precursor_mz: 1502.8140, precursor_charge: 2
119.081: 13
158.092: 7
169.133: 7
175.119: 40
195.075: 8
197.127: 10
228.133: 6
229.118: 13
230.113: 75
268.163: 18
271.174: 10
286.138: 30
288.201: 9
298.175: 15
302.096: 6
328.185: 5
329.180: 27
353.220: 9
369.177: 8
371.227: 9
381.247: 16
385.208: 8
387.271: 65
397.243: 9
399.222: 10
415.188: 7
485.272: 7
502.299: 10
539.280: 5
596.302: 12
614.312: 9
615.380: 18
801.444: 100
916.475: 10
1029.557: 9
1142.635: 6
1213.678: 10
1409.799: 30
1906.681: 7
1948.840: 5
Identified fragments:
158.092 y1-NH3
169.133 int(VP-CO)
175.119 y1
197.127 int(VP)
228.133 int(QV)
229.118 int(LD)
230.113 b2
268.163 int(PVA)
271.174 y2-NH3
286.138 int(LDG)
288.201 y2
302.096 int(DGE)
328.185 int(VLD)
329.180 b3
381.247 int(PVAL)
385.208 int(VLDG)
387.271 y3
399.222 int(LDGL)
485.272 y4-NH3
502.299 y4
539.280 b5-H2O
596.302 b6-H2O
614.312 b6
615.380 y5
801.444 y7
916.475 y8
1029.557 y9
1142.635 y10
1213.678 y11
1409.799 y13
Candidate: TQVLDGLINANDIEVPVALIDGEIDVLR
Probability: 90%
Modified residues: none
Molecular formula: C132H222N34O45
Share of listed intensity explained: 87%
Backbone bonds with an ion: 14 of 27
Observed mass: 3003.613 Da
Residues the ladder does not order: T1-Q2, L4-G6, L7-V15, P16-V17, G22-E23

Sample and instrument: For digestion, trypsin was used. Fragmented by HCD.